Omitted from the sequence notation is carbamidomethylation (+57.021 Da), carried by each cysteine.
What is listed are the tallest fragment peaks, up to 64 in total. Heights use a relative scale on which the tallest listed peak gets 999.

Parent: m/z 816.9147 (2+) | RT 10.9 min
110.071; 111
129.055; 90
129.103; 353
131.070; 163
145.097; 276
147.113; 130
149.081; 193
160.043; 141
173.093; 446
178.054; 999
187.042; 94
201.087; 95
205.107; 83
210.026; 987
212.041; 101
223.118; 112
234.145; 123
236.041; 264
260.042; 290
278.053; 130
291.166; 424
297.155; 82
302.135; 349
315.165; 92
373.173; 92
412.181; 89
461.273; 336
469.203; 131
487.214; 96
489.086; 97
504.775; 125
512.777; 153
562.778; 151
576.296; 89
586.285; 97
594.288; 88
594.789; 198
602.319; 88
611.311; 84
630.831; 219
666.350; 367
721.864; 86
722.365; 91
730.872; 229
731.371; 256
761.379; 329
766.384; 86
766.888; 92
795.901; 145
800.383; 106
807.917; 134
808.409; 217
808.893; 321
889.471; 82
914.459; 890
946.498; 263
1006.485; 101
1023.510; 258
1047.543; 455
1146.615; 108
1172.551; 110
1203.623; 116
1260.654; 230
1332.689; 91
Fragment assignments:
| m/z | ion |
|---|---|
| 1047.543 | y11 |
| 173.093 | b2 |
| 291.166 | y3 |
| 666.350 | y15++ |
| 129.103 | y1-H2O |
| 302.135 | b3 |
| 461.273 | y5 |
| 761.379 | y8 |
| 145.097 | a2 |
| 946.498 | y10 |
| 731.371 | y16++ iso1 |
| 1260.654 | y14 |
| 730.872 | y16++ |
| 630.831 | y14++ |
| 808.409 | prec-NH3++ |
| 807.917 | prec-H2O++ |
| 469.203 | b6-H2O |
| 147.113 | y1 |
| 234.145 | y2 |
| 1203.623 | y13 |
| 1172.551 | b13 |
| 1146.615 | y12 |
| 586.285 | b7 |
| 487.214 | b6 |
| 201.087 | int AE |
| 315.165 | int GGVT |
| 766.888 | y17++ iso1 |
| 373.173 | b4 |
| 722.365 | y16-NH3++ |
| 576.296 | y6 |
| 412.181 | b5-H2O |
| 602.319 | y13++ |
| 721.864 | y16-H2O++ |
| 766.384 | y17++ |
| 889.471 | y9 |
Ranking:
- TAEAGGVTGKGQDGIGSK	99%
Calculated mass: 1631.8115 Da
Error: +2.1 ppm
Backbone bonds with an ion: 15 of 17
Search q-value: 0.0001
Organism: Homo sapiens
Residues whose order the peaks leave open: G11-Q12, G14-I15

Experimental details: Species: Homo sapiens. Sample conditions: treatment: anti-DDX4 immunoprecipitation; extract: immunoprecipitate. Digestion was done with trypsin. Recorded with HCD fragmentation (instrument: LTQ Orbitrap Elite).